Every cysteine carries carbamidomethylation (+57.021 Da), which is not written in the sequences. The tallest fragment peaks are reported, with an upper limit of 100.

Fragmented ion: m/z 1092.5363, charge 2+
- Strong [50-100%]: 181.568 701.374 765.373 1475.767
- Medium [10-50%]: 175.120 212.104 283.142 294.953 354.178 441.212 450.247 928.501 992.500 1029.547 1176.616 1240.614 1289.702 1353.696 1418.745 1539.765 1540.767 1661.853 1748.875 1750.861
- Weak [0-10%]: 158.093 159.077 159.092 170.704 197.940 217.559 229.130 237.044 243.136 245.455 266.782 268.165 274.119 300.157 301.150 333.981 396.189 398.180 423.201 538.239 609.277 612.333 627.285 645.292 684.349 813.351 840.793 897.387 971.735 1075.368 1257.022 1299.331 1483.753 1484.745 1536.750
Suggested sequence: AAGTASWGELFTGK[Acetyl]PAM[Oxidation]FQR
Confidence: 0.90
PTMs: acetylation on K14 and oxidation on M17 | Formula: C98H146N26O29S | Monoisotopic mass: 2183.0470 Da | Explained intensity: 63% | Bond coverage: 8 of 19 | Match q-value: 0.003 | From protein: Low-affinity glucose transporter HXT1 (HXT1, P32465) | Organism: Saccharomyces cerevisiae | Observed mass: 2183.058 Da
Fragment matches: [(175.12, "y1 +R"), (450.25, "y3 +FQ"), (765.37, "y6 +PAM[Oxidation]"), (992.50, "y8 +GK[Acetyl]"), (1240.61, "y10 +FT"), (1353.70, "y11 +L"), (1539.77, "y13 +GE"), (301.15, "b4"), (645.29, "b7 +ASW"), (158.09, "y1-NH3"), (701.37, "y6-CH4SO"), (928.50, "y8-CH4SO"), (1029.55, "y9-CH4SO"), (1176.62, "y10-CH4SO"), (1289.70, "y11-CH4SO"), (1418.75, "y12-CH4SO"), (1475.77, "y13-CH4SO"), (1661.85, "y14-CH4SO"), (1748.88, "y15-CH4SO"), (283.14, "b4-H2O"), (354.18, "b5-H2O"), (441.21, "b6-H2O"), (627.29, "b7-H2O"), (813.35, "b9-H2O"), (300.16, "int GEL"), (159.09, "W immonium"), (1540.77, "y13 iso1")]

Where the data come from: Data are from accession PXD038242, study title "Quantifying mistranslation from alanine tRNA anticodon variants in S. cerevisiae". Species sampled: Saccharomyces cerevisiae. Enzyme used for proteolysis: trypsin. Instrument and fragmentation method: Orbitrap Eclipse, HCD.